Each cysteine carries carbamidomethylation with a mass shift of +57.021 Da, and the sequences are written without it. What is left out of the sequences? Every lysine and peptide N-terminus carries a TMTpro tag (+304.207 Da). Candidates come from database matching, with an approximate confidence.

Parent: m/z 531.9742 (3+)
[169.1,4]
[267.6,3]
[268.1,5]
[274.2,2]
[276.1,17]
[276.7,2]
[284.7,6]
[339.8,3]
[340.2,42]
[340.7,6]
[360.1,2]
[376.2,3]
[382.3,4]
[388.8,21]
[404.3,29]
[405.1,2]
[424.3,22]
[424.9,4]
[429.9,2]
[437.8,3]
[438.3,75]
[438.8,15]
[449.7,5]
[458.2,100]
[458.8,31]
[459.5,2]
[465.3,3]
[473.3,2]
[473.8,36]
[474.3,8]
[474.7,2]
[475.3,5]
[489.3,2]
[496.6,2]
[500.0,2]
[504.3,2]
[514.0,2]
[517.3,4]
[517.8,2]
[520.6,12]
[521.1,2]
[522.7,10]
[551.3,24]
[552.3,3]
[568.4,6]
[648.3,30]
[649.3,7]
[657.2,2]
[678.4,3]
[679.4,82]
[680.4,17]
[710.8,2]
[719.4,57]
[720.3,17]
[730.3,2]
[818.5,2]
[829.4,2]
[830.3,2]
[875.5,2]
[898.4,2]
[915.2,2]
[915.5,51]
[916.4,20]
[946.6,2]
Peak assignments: 274.2 -> y2 +VR, 267.6 -> y4 2+ +PY, 648.3 -> y5 +N, 719.4 -> y6 +A, 818.5 -> y7 +V, 915.5 -> y8 +P, 458.2 -> y8 2+, 522.7 -> y9 2+ +Q, 404.3 -> b1 +V, 551.3 -> b2 +F, 276.1 -> b2 2+, 679.4 -> b3 +Q, 340.2 -> b3 2+, 388.8 -> b4 2+ +P, 875.5 -> b5 +V, 438.3 -> b5 2+, 946.6 -> b6 +A, 473.8 -> b6 2+, 517.3 -> y4-NH3, 405.1 -> b1 M+1, 552.3 -> b2 M+1, 649.3 -> y5 M+1, 680.4 -> b3 M+1, 720.3 -> y6 M+1, 916.4 -> y8 M+1
Peptide: VFQPVANPYVR
Posterior probability: 90%
Not ruled out: TSLLRAMAEAAR [5%]
More than one peptide fits the precursor and some of the fragments.
Elemental formula: C69[13C]7H117N17[15N]2O18
Calculated mass: 1592.9000 Da
Precursor error: +0.5 ppm
Backbone bonds with an ion: 8 of 10

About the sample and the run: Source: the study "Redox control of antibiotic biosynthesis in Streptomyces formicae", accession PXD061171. Origin (species): Streptomyces formicae. Recorded for this sample: material: whole-cell biomass; medium: SFM agar; time: 5 days growth. Protease: trypsin. The fragmentation method was CID, and the measurements were made on Orbitrap Eclipse. Fragment masses are of low resolution, good to about 0.5 m/z.